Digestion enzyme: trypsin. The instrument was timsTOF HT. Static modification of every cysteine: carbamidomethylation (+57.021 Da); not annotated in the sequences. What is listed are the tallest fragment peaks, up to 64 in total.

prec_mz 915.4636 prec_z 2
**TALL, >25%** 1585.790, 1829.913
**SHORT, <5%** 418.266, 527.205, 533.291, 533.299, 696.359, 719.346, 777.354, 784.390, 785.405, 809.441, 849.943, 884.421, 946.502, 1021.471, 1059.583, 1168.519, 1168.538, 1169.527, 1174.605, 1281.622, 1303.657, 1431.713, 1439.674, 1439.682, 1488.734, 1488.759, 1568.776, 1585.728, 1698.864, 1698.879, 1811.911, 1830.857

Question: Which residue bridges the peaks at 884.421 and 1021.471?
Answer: The difference is 137.050, which corresponds to histidine (H), residue mass 137.059.

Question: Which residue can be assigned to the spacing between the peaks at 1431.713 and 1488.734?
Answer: The gap equals 57.021 and corresponds to glycine (G), which has a residue mass of 57.021.

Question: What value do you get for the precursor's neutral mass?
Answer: Computed: 1828.913 Da. Method: (m/z − 1.00728) × 2.

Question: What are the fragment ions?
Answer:
| m/z | ion |
|---|---|
| 418.266 | y4 |
| 533.291 | y5 |
| 696.359 | y6 |
| 784.390 | y14-H2O 2+ |
| 809.441 | y7 |
| 849.943 | y15 2+ |
| 884.421 | b8 |
| 946.502 | y8 |
| 1021.471 | b9 |
| 1059.583 | y9 |
| 1174.605 | y10 |
| 1431.713 | y12 |
| 1488.734 | y13 |
| 1568.776 | y14-NH3 |
| 1585.790 | y14 |
| 1698.864 | y15 |
| 1829.913 | p |

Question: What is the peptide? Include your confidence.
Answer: MLPGEQN(+0.98)LHIYDLASK
Estimated confidence: 85%
Alternatives: MLPGEQ(+0.98)NLHIYDLASK (prob. 10%)
The doubt is over which residue is modified.

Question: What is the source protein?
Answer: T9SS C-terminal target domain-containing protein (D1631_01045, A0A3M7TCE3), residues 273 to 288; number of other genes with the same peptide: 1.

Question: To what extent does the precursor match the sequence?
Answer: The deviation from the calculated m/z of 915.4587 is +5.3 ppm.